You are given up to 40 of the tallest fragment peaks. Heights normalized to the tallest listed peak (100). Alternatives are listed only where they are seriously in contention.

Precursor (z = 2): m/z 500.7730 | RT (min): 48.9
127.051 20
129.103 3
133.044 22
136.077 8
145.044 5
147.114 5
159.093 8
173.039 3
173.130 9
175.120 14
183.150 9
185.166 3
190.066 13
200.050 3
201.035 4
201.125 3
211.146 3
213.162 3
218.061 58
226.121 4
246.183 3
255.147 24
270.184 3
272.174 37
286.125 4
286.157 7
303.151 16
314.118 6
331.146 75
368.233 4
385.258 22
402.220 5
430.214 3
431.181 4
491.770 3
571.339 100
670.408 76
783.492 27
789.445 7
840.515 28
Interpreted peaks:
y4: 571.339
y5: 670.408
b3: 331.146
b2: 218.061
y2: 272.174
y7: 840.515
y6: 783.492
y2-NH3: 255.147
y3: 385.258
a1: 133.044
a3: 303.151
y1: 175.120
a2: 190.066
int(IP-CO): 183.150
W immonium: 159.093
int(VW): 286.157
a4: 402.220
y3-NH3: 368.233
int(IP): 211.146
b4: 430.214
int(LV-CO): 185.166
int(GLV): 270.184
precursor-H2O 2+: 491.770
int(LV): 213.162
b2-H2O: 200.050
Proposed sequence: C(cam)GLVWIPR
Chance of being right: 99%
Could also be: none found
Mods: carbamidomethylation on C1; Elemental formula: C46H73N13O10S; Monoisotopic mass: 999.5324 Da; Error: -1.0 ppm; Explained intensity: 87%; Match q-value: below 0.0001; Protein's organism: Trichoplusia ni

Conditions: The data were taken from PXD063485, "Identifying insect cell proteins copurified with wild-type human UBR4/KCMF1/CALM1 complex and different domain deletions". The sample under study is from Trichoplusia ni. Experimental condition: strain: High Five cells; material: purified recombinant human UBR4/KCMF1/CALM1 complex with copurified insect proteins; extract: HisTrap affinity and size-exclusion purification. The proteins had been digested by trypsin. The instrument in this experiment was Orbitrap Exploris 480; ions were fragmented by HCD.